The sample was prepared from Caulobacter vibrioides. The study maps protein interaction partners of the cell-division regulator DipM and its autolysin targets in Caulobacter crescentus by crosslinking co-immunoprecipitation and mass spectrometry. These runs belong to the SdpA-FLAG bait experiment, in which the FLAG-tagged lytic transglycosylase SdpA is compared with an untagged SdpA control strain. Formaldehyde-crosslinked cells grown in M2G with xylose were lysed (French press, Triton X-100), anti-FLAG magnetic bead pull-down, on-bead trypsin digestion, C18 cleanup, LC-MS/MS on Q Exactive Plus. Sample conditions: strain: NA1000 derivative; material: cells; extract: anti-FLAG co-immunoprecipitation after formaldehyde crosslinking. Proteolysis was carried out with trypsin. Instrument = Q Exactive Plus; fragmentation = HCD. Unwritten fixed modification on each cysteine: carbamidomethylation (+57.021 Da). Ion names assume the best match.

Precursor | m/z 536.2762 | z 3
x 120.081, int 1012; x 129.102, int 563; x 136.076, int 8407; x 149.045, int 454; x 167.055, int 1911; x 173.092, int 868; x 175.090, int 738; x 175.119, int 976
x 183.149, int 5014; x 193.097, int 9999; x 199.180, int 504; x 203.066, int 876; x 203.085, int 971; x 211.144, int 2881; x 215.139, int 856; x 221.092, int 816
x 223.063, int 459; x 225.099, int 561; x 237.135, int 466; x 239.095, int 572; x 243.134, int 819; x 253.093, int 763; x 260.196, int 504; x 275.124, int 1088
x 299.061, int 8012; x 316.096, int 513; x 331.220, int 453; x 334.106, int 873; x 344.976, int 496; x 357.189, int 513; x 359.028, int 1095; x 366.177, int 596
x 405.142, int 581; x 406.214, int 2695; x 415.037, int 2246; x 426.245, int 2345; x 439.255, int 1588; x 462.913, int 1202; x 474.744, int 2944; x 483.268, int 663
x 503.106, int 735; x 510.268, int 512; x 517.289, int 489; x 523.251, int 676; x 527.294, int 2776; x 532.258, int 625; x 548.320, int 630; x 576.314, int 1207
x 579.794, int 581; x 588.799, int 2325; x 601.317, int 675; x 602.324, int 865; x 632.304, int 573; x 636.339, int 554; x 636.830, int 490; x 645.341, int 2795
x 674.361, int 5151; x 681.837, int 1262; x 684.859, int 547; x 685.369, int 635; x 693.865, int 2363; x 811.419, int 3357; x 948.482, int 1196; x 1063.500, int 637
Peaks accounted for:
- a2+, 193.097
- Y immonium, 136.076
- y6+, 674.361
- internal PL-CO, 183.149
- y7+, 811.419
- y8++, 474.744
- internal PL, 211.144
- y11++, 645.341
- y5+, 527.294
- y7++, 406.214
- y12++, 693.865
- y4+, 426.245
- y10++, 588.799
- internal PLLD, 439.255
- internal PLLDH, 576.314
- y12+++, 462.913
- y8+, 948.482
- internal HH, 275.124
- F immonium, 120.081
- y2+, 173.092
- b2+, 221.092
- internal DH, 253.093
- y9-H2O++, 523.251
- y9+, 1063.500
- y9++, 532.258
- internal LDH, 366.177
- y10-H2O++, 579.794
- internal DH-CO, 225.099
- y11-H2O++, 636.339
- y12-H2O++, 684.859
- y5-NH3+, 510.268
- y11-NH3++, 636.830
Top hit: GYPLLDHHFTPRPG - 0.99
Theoretical neutral mass: 1605.8052 Da | Bond coverage: 10 of 13 | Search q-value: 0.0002 | Source protein: Soluble lytic murein transglycosylase SdpA (sdpA, A0A0H3C7P1) | Location: 512-525 | Neutral mass: 1605.807 Da | Order taken from the database: G1-Y2, P11-R12, P13-G14